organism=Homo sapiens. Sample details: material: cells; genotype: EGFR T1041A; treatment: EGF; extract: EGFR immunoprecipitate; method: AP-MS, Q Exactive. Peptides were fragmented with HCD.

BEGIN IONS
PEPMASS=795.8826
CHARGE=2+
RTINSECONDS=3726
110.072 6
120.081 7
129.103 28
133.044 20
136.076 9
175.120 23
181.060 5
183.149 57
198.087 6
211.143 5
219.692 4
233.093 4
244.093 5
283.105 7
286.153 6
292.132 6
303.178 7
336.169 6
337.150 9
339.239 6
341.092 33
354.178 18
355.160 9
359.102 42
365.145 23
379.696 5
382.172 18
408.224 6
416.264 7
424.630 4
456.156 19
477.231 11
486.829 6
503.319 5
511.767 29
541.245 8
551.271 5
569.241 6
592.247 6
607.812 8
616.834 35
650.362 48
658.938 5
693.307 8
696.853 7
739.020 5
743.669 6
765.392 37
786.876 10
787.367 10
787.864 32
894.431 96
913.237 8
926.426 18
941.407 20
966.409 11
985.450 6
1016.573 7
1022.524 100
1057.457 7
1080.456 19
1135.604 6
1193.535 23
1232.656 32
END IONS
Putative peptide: (pyro)-QSC(cam)PIKEDSFLQR
Match probability: 0.99
Calculated monoisotopic mass: 1589.7508 Da
Precursor error: -0.1 ppm
Matched intensity: 65%
Bond coverage: 10 of 12
Source protein: Epidermal growth factor receptor (EGFR, P00533)
Taxon: Homo sapiens
Observed mass: 1589.751 Da
Ions assigned: 120.081 is imm F; 133.044 is imm C(cam); 175.120 is y1; 181.060 is b2-18; 183.149 is int PI-28; 211.143 is int PI; 286.153 is y2-17; 303.178 is y2; 339.239 is int PIK; 341.092 is b3-18; 359.102 is b3; 416.264 is y3; 456.156 is b4; 511.767 is y8^2; 541.245 is a5; 569.241 is b5; 616.834 is y10^2; 650.362 is y5; 696.853 is y11^2; 765.392 is y6; 786.876 is p-18^2; 787.367 is p-17^2; 894.431 is y7; 941.407 is b8; 1022.524 is y8; 1135.604 is y9; 1232.656 is y10